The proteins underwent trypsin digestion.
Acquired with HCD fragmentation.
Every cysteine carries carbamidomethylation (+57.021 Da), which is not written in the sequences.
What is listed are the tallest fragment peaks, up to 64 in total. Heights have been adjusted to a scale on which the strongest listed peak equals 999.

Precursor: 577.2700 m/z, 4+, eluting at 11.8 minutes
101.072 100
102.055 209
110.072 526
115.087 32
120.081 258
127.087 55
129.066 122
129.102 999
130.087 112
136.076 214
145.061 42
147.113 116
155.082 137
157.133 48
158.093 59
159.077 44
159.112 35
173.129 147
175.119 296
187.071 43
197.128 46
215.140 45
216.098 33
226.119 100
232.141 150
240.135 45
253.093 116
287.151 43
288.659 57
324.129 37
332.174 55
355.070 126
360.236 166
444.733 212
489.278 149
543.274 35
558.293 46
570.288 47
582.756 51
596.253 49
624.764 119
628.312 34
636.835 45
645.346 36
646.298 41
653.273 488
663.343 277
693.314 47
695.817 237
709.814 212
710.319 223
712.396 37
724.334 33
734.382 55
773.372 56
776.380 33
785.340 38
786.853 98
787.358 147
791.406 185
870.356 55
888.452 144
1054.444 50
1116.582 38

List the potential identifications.
FRYGCEGPSHGGLPGASSEKGR
Probability correct: 90%

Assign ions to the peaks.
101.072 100 int. GA-CO
102.055 209 imm. E
110.072 526 imm. H
115.087 32 none
120.081 258 imm. F
127.087 55 int. GP-CO
129.066 122 int. GA
129.102 999 none
130.087 112 none
136.076 214 imm. Y
145.061 42 none
147.113 116 none
155.082 137 int. GP
157.133 48 none
158.093 59 y1-NH3
159.077 44 int. AS
159.112 35 none
173.129 147 none
175.119 296 y1
187.071 43 int. EG
197.128 46 none
215.140 45 none
216.098 33 int. GAS
226.119 100 int. PGA
232.141 150 y2
240.135 45 none
253.093 116 none
287.151 43 b2-NH3
288.659 57 y5++
324.129 37 none
332.174 55 y6++
355.070 126 none
360.236 166 y3
444.733 212 y9++
489.278 149 y4
543.274 35 none
558.293 46 y12++
570.288 47 none
582.756 51 none
596.253 49 b10++
624.764 119 b11++
628.312 34 none
636.835 45 none
645.346 36 none
646.298 41 none
653.273 488 b12++
663.343 277 y6
693.314 47 none
695.817 237 none
709.814 212 b13++
710.319 223 b13++ isotope
712.396 37 none
724.334 33 none
734.382 55 y7
773.372 56 none
776.380 33 none
785.340 38 none
786.853 98 b15++
787.358 147 b15++ isotope
791.406 185 y8
870.356 55 b7
888.452 144 y9
1054.444 50 b9
1116.582 38 none

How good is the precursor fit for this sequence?
The theoretical value, m/z 577.2737, yields a relative error of -6.5 ppm.